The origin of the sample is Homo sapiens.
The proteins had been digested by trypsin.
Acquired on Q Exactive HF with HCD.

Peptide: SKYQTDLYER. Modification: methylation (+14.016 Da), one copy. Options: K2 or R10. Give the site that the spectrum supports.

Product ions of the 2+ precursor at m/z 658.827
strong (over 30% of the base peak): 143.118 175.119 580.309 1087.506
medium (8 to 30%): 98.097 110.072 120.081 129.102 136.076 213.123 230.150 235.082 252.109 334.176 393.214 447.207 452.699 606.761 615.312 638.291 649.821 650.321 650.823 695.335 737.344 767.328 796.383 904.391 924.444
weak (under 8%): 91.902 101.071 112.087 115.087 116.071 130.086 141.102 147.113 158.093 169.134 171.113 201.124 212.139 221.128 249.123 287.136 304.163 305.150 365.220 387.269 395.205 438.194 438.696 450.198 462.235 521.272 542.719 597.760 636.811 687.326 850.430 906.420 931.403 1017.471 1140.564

K2 accounts for y1 at 175.119, y4 at 580.309 and y8 at 1087.506, which R10 cannot do. The modification sits at K2, so the peptide is SK(me)YQTDLYER.

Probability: 90%
Explained peaks: 101.071 is imm. Q, 112.087 is imm. R-NH3, 136.076 is imm. Y, 158.093 is y1-NH3, 175.119 is y1, 212.139 is b2-H2O, 213.123 is b2-NH3, 230.150 is b2, 287.136 is y2-NH3, 304.163 is y2, 365.220 is a3, 393.214 is b3, 450.198 is y3-NH3, 521.272 is b4, 580.309 is y4, 615.312 is y9 2+, 649.821 is prec-H2O 2+, 650.321 is prec-NH3 2+, 650.823 is prec-NH3 2+ isotope, 695.335 is y5, 737.344 is b6, 796.383 is y6, 850.430 is b7, 924.444 is y7, 1087.506 is y8